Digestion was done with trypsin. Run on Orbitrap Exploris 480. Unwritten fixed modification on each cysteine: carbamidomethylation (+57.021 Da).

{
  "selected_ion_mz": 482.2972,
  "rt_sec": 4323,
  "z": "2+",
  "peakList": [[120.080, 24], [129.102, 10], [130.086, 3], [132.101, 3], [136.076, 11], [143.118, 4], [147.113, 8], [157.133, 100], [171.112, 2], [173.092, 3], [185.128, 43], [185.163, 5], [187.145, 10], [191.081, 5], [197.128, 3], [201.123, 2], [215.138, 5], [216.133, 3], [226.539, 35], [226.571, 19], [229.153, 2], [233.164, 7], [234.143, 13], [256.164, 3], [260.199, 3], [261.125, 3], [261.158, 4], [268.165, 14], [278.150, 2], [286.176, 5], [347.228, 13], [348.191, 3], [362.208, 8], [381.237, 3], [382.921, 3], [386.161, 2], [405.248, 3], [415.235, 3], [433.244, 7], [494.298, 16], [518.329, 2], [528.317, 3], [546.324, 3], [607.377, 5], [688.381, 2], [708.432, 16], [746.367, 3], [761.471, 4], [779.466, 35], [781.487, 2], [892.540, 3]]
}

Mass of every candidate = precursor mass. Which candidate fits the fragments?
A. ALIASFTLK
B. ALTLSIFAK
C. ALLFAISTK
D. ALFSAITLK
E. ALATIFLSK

E fits best.

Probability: 0.99
Assigned peaks: immonium F 120.080, y1-H2O+ 129.102, y1-NH3+ 130.086, y1+ 147.113, a2+ 157.133, AT internal 173.092, b2+ 185.128, TI-CO internal 187.145, TI-H2O internal 197.128, LS internal 201.123, TI internal 215.138, y2-H2O+ 216.133, IF-CO internal 233.164, y2+ 234.143, b3+ 256.164, IF internal 261.158, LAT-H2O internal 268.165, LAT internal 286.176, y3+ 347.228, FLS internal 348.191, TIF internal 362.208, y7-H2O++ 381.237, ATIF internal 433.244, y4+ 494.298, y5+ 607.377, y6+ 708.432, y7+ 779.466, y8+ 892.540